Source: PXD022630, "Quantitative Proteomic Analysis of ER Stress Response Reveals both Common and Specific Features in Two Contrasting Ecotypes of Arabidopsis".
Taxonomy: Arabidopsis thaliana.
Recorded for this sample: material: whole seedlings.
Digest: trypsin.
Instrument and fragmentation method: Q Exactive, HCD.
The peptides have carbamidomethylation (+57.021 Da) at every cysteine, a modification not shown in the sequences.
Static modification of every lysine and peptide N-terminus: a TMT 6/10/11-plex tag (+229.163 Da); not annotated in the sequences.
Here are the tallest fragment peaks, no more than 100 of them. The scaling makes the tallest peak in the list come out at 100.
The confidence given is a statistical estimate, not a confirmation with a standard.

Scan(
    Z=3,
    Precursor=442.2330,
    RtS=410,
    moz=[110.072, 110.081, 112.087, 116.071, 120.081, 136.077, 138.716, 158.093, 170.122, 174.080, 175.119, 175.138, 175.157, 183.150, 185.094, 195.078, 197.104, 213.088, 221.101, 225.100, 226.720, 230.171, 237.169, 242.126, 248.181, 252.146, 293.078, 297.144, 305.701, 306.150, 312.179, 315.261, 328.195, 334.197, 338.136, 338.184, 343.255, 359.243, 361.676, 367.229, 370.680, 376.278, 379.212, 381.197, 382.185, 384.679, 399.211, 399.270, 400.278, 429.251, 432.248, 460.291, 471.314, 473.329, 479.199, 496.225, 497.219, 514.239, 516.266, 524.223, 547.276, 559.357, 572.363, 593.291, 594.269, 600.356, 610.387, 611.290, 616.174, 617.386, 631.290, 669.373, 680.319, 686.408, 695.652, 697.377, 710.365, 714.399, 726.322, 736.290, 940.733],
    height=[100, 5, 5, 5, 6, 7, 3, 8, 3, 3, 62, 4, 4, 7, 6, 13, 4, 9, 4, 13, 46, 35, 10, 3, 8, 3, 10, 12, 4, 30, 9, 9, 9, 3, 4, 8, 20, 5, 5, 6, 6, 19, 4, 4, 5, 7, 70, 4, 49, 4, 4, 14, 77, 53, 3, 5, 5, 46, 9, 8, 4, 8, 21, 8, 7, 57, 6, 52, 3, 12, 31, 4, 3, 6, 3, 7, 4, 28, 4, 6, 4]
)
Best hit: LGAENPDSHR
Confidence in the match: highly likely
Elemental formula: C52[13C]4H90N17[15N]O19
Monoisotopic mass: 1323.6734 Da
Precursor error: +2.8 ppm
Explained intensity: 64%
Backbone bonds with an ion: 9 of 9
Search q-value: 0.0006
Neutral mass: 1323.677 Da
Order taken from the database: none
Marked peaks:
y1 175.119
y2 312.179
y3 399.211
y4 514.239
y5 611.290
y5^2+ 306.150
b1 343.255
b2 400.278
b3 471.314
b4 600.356
b5 714.399
y1-17 158.093
y3-18 381.197
y3-17 382.185
y4-18 496.225
y5-17 594.269
y5-18^2+ 297.144
b5-17 697.377
a1 315.261
a4 572.363
a5 686.408
internal PD-28 185.094
internal SH-28 197.104
internal PD 213.088
internal SH 225.100
imm(H) 110.072
imm(R-17) 112.087
cleaved tag 230.171